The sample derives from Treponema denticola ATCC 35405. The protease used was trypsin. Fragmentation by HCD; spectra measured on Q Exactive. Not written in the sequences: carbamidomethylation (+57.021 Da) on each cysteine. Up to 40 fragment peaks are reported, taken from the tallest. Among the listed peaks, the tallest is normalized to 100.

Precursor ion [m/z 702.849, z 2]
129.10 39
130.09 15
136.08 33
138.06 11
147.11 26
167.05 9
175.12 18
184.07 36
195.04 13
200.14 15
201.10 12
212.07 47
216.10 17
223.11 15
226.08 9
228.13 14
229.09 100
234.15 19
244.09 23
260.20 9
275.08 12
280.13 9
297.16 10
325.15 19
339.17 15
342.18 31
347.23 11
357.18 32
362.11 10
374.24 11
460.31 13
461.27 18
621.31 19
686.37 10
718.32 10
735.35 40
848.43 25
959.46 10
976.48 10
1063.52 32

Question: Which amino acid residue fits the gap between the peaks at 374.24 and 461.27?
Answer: Between the peaks lies a gap of 87.03, matching serine (S), for which the residue mass is 87.03.

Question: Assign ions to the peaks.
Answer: 147.11 y1 +K; 260.20 y2 +L; 374.24 y3 +N; 461.27 y4 +S; 621.31 y5 +C; 735.35 y6 +N; 848.43 y7 +I; 976.48 y8 +Q; 1063.52 y9 +S; 229.09 b2 +NN; 342.18 b3 +L; 129.10 y1-H2O; 130.09 y1-NH3; 718.32 y6-NH3; 959.46 y8-NH3; 212.07 b2-NH3; 325.15 b3-NH3; 201.10 a2; 200.14 internal NL-CO; 216.10 internal SQ; 228.13 internal NL; 275.08 internal NC; 362.11 internal NCS

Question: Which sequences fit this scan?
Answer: NNLSQINCSNLK, very high, 99%